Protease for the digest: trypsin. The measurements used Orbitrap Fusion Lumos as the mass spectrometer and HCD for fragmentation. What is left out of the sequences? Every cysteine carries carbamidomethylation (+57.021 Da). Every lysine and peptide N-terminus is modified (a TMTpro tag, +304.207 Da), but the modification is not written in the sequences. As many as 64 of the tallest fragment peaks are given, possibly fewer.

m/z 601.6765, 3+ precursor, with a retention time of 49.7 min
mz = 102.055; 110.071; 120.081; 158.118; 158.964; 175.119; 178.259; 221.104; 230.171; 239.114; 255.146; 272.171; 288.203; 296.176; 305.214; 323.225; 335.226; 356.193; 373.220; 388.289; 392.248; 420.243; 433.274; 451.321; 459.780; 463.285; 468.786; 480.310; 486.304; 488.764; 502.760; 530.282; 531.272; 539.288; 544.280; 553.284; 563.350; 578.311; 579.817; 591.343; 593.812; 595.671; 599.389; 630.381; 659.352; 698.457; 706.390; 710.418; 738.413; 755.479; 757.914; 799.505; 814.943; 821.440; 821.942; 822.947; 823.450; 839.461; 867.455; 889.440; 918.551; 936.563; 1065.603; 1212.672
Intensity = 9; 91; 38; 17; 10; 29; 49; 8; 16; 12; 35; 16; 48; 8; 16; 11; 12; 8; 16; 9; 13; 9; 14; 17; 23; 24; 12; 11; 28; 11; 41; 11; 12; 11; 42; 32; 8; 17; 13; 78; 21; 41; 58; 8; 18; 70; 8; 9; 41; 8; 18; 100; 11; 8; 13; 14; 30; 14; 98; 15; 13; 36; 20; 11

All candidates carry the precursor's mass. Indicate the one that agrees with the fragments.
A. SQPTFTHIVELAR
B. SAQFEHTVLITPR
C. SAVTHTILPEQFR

Answer: B (SAQFEHTVLITPR). b and y ions with a match: 4 for A, 19 for B and 5 for C.

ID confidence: very strong
Peak identities: y7 at 799.51, b5 at 867.46, H immonium at 110.07, b3 at 591.34, y6 at 698.46, y5 at 599.39, b7-H2O(2+) at 544.28, b6(2+) at 502.76, prec-H2O(3+) at 595.67, b4 at 738.41, F immonium at 120.08, y8 at 936.56, y2-NH3 at 255.15, b7(2+) at 553.28, y1 at 175.12, y4 at 486.30, b2 at 463.29, y8-H2O(2+) at 459.78, b8-H2O(2+) at 593.81, y9 at 1065.60, b11-NH3(2+) at 757.91, y2 at 272.17, y3 at 373.22, tag ion at 305.21, a5 at 839.46, b1 at 392.25, y8-H2O at 918.55, y8(2+) at 468.79, internal HT at 239.11, y10 at 1212.67, a4 at 710.42, E immonium at 102.06, a3 at 563.35, y3-NH3 at 356.19, y12(2+) at 706.39, internal HT-H2O at 221.10